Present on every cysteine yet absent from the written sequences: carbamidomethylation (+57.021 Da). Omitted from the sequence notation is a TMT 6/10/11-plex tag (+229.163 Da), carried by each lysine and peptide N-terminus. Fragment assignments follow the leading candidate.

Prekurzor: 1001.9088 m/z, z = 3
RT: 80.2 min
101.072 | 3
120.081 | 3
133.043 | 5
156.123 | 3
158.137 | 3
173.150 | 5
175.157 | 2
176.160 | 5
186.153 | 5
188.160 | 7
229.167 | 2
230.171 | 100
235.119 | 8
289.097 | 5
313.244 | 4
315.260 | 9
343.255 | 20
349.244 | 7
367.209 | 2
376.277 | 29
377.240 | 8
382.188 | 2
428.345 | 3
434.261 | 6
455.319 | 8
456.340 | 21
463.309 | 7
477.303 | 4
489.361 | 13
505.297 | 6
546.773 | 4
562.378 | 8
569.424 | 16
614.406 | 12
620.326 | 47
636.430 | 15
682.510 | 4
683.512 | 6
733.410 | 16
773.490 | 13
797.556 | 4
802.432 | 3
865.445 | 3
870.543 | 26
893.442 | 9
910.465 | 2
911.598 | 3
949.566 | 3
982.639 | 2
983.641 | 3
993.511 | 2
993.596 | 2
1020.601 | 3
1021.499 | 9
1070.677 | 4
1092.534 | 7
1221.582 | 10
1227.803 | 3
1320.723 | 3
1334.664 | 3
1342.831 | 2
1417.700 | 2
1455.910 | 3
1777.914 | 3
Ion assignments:
m/z 376.277: y1+ +K
m/z 489.361: y2+ +I
m/z 636.430: y3+ +F
m/z 773.490: y4+ +H
m/z 870.543: y5+ +P
m/z 1227.803: y6+ +K
m/z 614.406: y6++
m/z 1342.831: y7+ +D
m/z 1455.910: y8+ +I
m/z 377.240: b1+ +F
m/z 434.261: b2+ +G
m/z 505.297: b3+ +A
m/z 620.326: b4+ +D
m/z 733.410: b5+ +I
m/z 893.442: b6+ +C
m/z 1021.499: b7+ +Q
m/z 1092.534: b8+ +A
m/z 1221.582: b9+ +E
m/z 1334.664: b10+ +L
m/z 1417.700: b11-H2O+
m/z 349.244: a1+
m/z 477.303: a3+
m/z 865.445: a6+
m/z 993.511: a7+
m/z 235.119: int(PH)
m/z 289.097: int(CQ)
m/z 382.188: int(PHF)
m/z 455.319: int(KP)
m/z 101.072: imm. Q
m/z 120.081: imm. F
m/z 133.043: imm. C(cam)
m/z 230.171: intact tag
Sequences that fit:
  FGADICQAELTIIDKPHFIK (prob. 99%)
Modified residues: only the fixed ones; Molecular formula: C130[13C]12H226N29[15N]3O36S; Precursor mass error: +5.8 ppm; Share of listed intensity explained: 70%; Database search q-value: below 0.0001; Observed mass: 3002.705 Da; Stretches of unproven order: T11-I12

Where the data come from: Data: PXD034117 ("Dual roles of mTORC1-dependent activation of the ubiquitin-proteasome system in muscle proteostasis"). Organism of origin: Mus musculus. Conditions of this sample: material: skeletal muscle. Peptides were generated by digestion with trypsin. Acquisition was done on Q Exactive HF.